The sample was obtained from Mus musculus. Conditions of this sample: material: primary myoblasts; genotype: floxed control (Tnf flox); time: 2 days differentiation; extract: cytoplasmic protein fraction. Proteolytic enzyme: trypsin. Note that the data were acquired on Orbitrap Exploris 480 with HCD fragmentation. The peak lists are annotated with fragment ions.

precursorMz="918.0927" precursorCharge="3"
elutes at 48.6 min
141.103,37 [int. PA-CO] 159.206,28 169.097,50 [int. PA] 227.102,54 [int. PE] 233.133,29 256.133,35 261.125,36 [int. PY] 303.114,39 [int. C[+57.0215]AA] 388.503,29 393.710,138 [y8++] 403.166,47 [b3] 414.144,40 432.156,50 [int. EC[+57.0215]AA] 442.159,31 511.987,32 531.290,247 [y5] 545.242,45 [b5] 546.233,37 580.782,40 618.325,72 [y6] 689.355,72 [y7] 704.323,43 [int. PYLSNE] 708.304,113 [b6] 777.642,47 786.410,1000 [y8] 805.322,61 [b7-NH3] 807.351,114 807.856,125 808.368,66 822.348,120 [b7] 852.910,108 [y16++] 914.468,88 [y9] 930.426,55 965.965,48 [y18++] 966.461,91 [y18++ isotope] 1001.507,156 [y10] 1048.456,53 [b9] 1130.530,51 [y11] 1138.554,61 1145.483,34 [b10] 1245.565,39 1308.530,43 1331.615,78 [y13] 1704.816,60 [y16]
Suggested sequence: IEC[+57.0215]AAYNPEPYLSNESQPASPSTAR
Estimated probability: 99%
Modifications: carbamidomethylation on C3 | Chemical formula: C117H178N32O43S | Theoretical neutral mass: 2751.2446 Da | Mass error: +4.2 ppm | Matched intensity: 78% | Bond coverage: 14 of 24 | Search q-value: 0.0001 | Organism: Mus musculus | Precursor neutral mass: 2751.256 Da